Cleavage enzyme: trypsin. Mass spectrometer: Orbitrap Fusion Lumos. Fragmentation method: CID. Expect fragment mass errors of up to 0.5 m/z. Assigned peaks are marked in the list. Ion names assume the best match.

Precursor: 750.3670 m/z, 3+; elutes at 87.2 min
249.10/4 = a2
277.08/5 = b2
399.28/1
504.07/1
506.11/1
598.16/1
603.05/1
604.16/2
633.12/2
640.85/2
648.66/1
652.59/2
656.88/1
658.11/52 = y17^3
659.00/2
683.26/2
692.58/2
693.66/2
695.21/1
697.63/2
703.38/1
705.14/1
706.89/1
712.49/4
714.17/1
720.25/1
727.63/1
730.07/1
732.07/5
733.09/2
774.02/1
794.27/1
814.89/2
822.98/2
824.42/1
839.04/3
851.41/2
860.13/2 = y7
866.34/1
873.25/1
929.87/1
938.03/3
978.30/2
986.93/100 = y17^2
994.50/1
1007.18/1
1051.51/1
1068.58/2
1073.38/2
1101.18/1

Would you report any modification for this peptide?
The answer is no.

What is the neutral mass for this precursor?
Neutral mass: 2248.079 Da; formula: (m/z − 1.00728) × 3.

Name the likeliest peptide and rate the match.
IYPNGFHAVQDFNLEIEDK (confidence 99%)

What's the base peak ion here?
m/z 986.93 is assigned as y17^2, that is, the last 17 residues (PNGFHAVQDFNLEIEDK), charge 2+.

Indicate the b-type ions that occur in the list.
b2.